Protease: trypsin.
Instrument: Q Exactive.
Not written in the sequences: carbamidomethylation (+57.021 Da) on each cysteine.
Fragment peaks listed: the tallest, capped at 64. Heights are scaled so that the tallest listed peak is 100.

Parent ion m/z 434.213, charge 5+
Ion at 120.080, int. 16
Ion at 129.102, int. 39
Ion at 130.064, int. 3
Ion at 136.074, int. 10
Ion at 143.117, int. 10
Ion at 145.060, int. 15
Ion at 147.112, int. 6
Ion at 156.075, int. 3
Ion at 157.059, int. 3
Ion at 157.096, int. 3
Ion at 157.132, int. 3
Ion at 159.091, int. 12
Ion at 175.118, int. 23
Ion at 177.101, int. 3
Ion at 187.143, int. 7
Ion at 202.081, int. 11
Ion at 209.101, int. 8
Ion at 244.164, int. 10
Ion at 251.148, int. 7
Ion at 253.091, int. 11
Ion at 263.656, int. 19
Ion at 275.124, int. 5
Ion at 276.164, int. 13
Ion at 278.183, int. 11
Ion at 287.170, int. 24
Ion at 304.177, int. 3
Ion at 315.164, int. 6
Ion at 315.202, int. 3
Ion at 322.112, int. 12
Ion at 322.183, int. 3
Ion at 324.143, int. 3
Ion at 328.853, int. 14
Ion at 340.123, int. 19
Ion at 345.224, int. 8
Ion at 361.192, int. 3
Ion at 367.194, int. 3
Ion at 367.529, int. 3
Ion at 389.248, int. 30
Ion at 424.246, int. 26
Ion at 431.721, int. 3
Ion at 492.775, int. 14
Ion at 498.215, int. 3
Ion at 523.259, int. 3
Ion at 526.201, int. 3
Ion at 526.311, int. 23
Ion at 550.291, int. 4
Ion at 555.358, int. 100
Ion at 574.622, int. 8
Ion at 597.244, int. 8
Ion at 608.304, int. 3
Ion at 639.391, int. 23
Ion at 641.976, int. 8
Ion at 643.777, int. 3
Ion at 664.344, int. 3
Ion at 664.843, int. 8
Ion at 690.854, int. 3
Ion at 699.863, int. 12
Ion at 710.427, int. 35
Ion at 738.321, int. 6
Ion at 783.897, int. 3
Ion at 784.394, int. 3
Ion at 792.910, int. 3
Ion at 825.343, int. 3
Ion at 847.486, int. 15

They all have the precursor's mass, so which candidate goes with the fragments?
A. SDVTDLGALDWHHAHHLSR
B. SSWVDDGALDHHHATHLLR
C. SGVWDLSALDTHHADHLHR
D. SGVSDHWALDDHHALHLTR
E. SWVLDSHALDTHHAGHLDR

Option: D; peptide: SGVSDHWALDDHHALHLTR. Totals of matched b and y ions: 1 for A, 7 for B, 3 for C, 18 for D and 1 for E.

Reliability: almost certain, 99%
Identified fragments:
129.10 internal-GV-CO
710.43 y6+
389.25 y3+
424.25 y7++
175.12 y1+
639.39 y5+
526.31 y4+
340.12 internal-SDH
263.66 y4++
145.06 b2+
847.49 y7+
328.85 y8+++
492.78 y8++
276.16 y2+
699.86 y12++
159.09 imm W
322.11 internal-SDH-H2O
253.09 internal-DH
574.62 y14+++
209.10 internal-HA
641.98 y16+++
251.15 internal-LH
275.12 internal-HH
550.29 y9++
324.14 internal-HW
690.85 y12-H2O++
157.10 internal-GV
784.39 y13-NH3++
322.18 internal-HAL
526.20 internal-SDHW
367.53 y9+++ M+1
783.90 y13-H2O++
367.19 y9+++
664.34 y11++